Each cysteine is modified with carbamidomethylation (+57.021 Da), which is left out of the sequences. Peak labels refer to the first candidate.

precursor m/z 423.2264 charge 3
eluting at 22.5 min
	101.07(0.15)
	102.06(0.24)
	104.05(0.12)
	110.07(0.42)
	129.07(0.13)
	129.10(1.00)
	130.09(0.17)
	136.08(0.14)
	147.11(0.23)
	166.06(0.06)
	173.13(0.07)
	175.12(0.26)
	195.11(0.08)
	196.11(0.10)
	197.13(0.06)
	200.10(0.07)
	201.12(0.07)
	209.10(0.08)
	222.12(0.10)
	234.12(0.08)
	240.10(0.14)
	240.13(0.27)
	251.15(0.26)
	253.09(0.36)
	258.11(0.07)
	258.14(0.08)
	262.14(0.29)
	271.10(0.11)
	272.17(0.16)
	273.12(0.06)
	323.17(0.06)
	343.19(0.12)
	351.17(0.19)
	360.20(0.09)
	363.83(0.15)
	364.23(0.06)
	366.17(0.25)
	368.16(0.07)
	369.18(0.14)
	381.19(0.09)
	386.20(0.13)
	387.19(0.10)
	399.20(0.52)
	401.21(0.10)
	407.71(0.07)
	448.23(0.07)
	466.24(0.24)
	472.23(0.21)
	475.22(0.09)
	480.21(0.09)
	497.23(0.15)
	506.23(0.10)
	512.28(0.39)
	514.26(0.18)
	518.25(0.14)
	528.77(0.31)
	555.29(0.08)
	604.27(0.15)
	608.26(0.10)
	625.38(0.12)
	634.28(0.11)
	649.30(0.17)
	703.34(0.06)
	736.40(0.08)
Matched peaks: 129.10: y1-18 | 399.20: y3 | 110.07: Imm-H | 512.28: y4 | 262.14: y2 | 240.13: b2-18 | 102.06: a1 | 147.11: y1 | 514.26: internal KEQQ | 130.09: y1-17 | 101.07: Imm-Q | 497.23: b4-18 | 369.18: b3-18 | 386.20: internal KEQ | 387.19: b3 | 381.19: y3-18 | 258.14: b2 | 736.40: y6-17 | 200.10: y3^2+ | 364.23: internal LLH
Proposed sequence: EKEQQLLHDK [0.99]
PTMs: none; Molecular formula: C54H90N16O19; Theoretical neutral mass: 1266.6568 Da; Mass error: +0.4 ppm; Matched intensity: 46%; Backbone bonds with an ion: 6 of 9; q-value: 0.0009; Protein match: Arginine/serine-rich protein PNISR (PNISR, Q8TF01); Protein's organism: Homo sapiens; Precursor neutral mass: 1266.657 Da

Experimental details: The biological material was derived from Homo sapiens. The sample: strain: VCaP; material: prostate cancer cell line. Proteins were subjected to digestion with trypsin. Acquisition: HCD on Q Exactive Plus.